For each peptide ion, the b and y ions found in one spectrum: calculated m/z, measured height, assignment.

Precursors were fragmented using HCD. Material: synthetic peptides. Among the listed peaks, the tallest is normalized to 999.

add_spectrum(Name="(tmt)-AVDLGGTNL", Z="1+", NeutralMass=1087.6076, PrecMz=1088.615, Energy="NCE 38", peakList=[(301.207, 450, "b1+"), (400.276, 200, "b2+"), (515.303, 999, "b3+"), (628.387, 120, "b4+"), (685.408, 110, "b5+"), (742.430, 80, "b6+"), (843.477, 30, "b7+"), (957.520, 30, "b8+")])

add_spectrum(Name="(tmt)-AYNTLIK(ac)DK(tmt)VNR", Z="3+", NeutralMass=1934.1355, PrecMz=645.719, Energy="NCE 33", peakList=[(175.119, 230, "y1+"), (289.162, 50, "y2+"), (301.207, 110, "b1+"), (373.248, 999, "y4++"), (388.230, 50, "y3+"), (430.761, 40, "y5++"), (464.271, 70, "b2+"), (515.814, 60, "y6++"), (572.356, 80, "y7++"), (578.314, 90, "b3+"), (628.898, 40, "y8++"), (679.361, 200, "b4+"), (736.443, 70, "y10++"), (745.488, 60, "y4+"), (774.464, 80, "b9++"), (792.445, 190, "b5+"), (817.975, 150, "y11++"), (823.998, 70, "b10++"), (860.515, 60, "y5+"), (881.019, 230, "b11++"), (905.529, 90, "b6+"), (1030.621, 50, "y6+"), (1075.635, 20, "b7+"), (1143.705, 30, "y7+"), (1190.662, 140, "b8+")])

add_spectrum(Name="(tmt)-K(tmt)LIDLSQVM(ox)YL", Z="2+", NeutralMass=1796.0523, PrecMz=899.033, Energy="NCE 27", peakList=[(295.165, 60, "y2+"), (442.201, 190, "y3+"), (521.357, 40, "b5++"), (541.269, 50, "y4+"), (564.873, 30, "b6++"), (587.428, 30, "b1+"), (628.903, 270, "b7++"), (669.328, 10, "y5+"), (678.437, 589, "b8++"), (700.512, 20, "b2+"), (751.954, 999, "b9++"), (756.360, 10, "y6+"), (813.596, 30, "b3+"), (833.486, 460, "b10++"), (869.444, 20, "y7+"), (928.623, 70, "b4+"), (1041.707, 40, "b5+"), (1128.739, 30, "b6+"), (1256.798, 60, "b7+"), (1355.866, 70, "b8+")])

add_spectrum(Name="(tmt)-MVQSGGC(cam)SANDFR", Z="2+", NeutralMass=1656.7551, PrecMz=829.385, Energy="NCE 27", peakList=[(175.119, 80, "y1+"), (322.187, 999, "y2+"), (361.211, 180, "b1+"), (437.214, 20, "y3+"), (460.279, 160, "b2+"), (551.257, 10, "y4+"), (588.338, 130, "b3+"), (622.294, 10, "y5+"), (675.370, 60, "b4+"), (709.326, 10, "y6+"), (732.391, 30, "b5+"), (789.413, 30, "b6+"), (869.357, 10, "y7+"), (926.378, 10, "y8+"), (949.443, 40, "b7+"), (983.400, 40, "y9+"), (1036.475, 30, "b8+"), (1070.432, 80, "y10+"), (1107.512, 40, "b9+"), (1198.491, 90, "y11+"), (1297.559, 110, "y12+"), (1336.582, 539, "b11+"), (1483.651, 30, "b12+")])

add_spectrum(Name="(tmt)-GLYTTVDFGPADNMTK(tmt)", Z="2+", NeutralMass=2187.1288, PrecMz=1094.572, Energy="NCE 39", peakList=[(287.192, 689, "b1+"), (376.276, 699, "y1+"), (400.276, 999, "b2+"), (477.323, 529, "y2+"), (563.339, 759, "b3+"), (608.364, 270, "y3+"), (664.387, 529, "b4+"), (722.407, 779, "y4+"), (765.434, 539, "b5+"), (837.434, 140, "y5+"), (864.503, 220, "b6+"), (908.471, 30, "y6+"), (979.530, 829, "b7+"), (1005.524, 220, "y7+"), (1062.545, 260, "y8+"), (1126.598, 130, "b8+"), (1183.620, 140, "b9+"), (1209.614, 200, "y9+"), (1324.641, 100, "y10+"), (1351.710, 20, "b11+"), (1423.709, 30, "y11+"), (1466.736, 40, "b12+"), (1524.757, 20, "y12+"), (1580.779, 20, "b13+"), (1625.804, 20, "y13+")])

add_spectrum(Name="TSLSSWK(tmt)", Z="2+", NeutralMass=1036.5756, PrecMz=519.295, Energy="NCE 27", peakList=[(189.087, 290, "b2+"), (302.171, 110, "b3+"), (376.276, 779, "y1+"), (389.203, 120, "b4+"), (425.255, 90, "y5++"), (562.355, 719, "y2+"), (649.387, 699, "y3+"), (736.419, 999, "y4+"), (849.503, 140, "y5+")])

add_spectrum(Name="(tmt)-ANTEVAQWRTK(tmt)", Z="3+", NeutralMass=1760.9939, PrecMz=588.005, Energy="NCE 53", peakList=[(301.207, 709, "b1+"), (376.276, 519, "y1+"), (410.256, 20, "y4++"), (415.250, 669, "b2+"), (477.323, 519, "y2+"), (516.298, 559, "b3+"), (559.338, 20, "y7++"), (633.424, 10, "y3+"), (645.341, 999, "b4+"), (744.409, 230, "b5+"), (815.446, 100, "b6+"), (943.505, 40, "b7+"), (1018.600, 20, "y6+"), (1117.668, 20, "y7+"), (1129.584, 10, "b8+"), (1246.711, 10, "y8+")])